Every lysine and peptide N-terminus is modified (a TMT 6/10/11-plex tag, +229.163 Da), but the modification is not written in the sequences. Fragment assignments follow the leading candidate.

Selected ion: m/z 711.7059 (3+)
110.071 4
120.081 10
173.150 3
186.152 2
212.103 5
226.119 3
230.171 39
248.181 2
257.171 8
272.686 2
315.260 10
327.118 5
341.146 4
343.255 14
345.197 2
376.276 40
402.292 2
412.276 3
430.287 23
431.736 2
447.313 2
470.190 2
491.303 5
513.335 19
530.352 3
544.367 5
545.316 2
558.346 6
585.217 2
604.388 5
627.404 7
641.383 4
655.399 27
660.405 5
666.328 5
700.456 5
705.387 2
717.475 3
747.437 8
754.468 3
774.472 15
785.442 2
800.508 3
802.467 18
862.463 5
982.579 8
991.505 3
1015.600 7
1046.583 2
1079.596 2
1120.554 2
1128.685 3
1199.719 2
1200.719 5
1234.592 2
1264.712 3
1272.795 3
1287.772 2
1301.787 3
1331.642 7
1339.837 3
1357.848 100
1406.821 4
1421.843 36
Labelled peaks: 110.071 Imm-H, 120.081 Imm-F, 212.103 int PN, 226.119 int PQ, 230.171 intact tag, 257.171 y2++, 315.260 a1+, 341.146 int PNE, 343.255 b1+, 376.276 y1+, 402.292 a2+, 412.276 b2-H2O+, 430.287 b2+, 431.736 y5++, 470.190 int PNEE, 513.335 y2+, 585.217 int PNEED, 627.404 a4+, 655.399 b4+, 660.405 y3+, 666.328 y9++, 747.437 y4+, 774.472 a5+, 785.442 b5-NH3+, 802.467 b5+, 862.463 y5+, 991.505 y6+, 1120.554 y7+, 1234.592 y8+, 1331.642 y9+
Best candidate: LSPQFPNEEDSFHK
Assignment confidence: near certain
Modifications: only the fixed ones | Elemental formula: C91[13C]8H147N21[15N]2O29 | Theoretical neutral mass: 2132.0944 Da | Share of listed intensity explained: 54% | Bonds covered: 12 of 13 | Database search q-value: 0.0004 | Protein's organism: Canis lupus

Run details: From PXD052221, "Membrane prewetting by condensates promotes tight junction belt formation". The sample was sourced from Canis lupus familiaris. Conditions of this sample: strain: MDCK-II. Cleavage enzyme: trypsin. Mass spectrometer used: Orbitrap Fusion Lumos.